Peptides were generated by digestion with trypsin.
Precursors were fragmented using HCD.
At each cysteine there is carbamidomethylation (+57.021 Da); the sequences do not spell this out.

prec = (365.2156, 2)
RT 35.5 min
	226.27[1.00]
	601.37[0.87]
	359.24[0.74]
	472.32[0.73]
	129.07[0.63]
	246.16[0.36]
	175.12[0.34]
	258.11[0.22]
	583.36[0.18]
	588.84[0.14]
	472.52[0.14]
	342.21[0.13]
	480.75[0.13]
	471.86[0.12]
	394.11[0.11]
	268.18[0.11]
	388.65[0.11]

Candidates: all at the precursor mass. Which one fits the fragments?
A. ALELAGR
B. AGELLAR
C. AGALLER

Answer: B

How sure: very high
Assignments: y(1) at 175.12, y(2) at 246.16, y(3) at 359.24, y(4) at 472.32, y(5) at 601.37, b(2) at 129.07, b(3) at 258.11, y(3)-NH3 at 342.21, y(5)-H2O at 583.36